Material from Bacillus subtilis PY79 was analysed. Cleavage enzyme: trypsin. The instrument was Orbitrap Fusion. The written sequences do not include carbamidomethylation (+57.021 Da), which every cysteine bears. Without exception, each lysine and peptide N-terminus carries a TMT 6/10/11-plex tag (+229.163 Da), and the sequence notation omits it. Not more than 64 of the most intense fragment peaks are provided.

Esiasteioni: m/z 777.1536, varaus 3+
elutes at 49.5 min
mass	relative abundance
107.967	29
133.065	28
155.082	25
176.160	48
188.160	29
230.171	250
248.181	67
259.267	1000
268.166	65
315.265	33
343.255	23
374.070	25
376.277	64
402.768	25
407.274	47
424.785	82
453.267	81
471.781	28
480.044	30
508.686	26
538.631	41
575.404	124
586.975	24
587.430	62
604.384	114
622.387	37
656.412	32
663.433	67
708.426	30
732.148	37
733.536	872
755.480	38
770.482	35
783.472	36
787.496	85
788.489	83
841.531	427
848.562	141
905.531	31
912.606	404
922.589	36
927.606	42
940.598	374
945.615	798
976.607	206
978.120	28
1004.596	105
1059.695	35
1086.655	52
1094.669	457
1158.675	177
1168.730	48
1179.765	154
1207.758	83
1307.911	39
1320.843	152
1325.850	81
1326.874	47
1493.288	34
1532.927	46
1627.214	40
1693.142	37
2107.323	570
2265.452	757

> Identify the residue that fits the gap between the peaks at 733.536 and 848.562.
The match is asparagine (N) with deamidation: gap 115.026, residue mass 115.027.

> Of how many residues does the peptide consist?
Residue count: 13.

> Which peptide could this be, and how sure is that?
KGM(+15.99)NVPGILPN(+0.98)KK
How sure: confident, 99%

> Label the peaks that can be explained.
y1	376.277
y2	733.536
y3	848.562
y3^2	424.785
y4	945.615
y8	1325.850
y8^2	663.433
b1	587.430
b4	905.531
b4^2	453.267
b5	1004.596
b7	1158.675
y4-H2O	927.606
b4-CH4SO	841.531
b5-CH4SO	940.598
b7-CH4SO	1094.669
b8-CH4SO	1207.758
b9-CH4SO	1320.843
b11-CH4SO	1532.927
a5	976.607
internal PGI	268.166
intact tag	230.171

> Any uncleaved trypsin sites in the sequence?
Missed sites: 2, after K1 and K12.

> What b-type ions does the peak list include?
b1, b4, b5 and b7.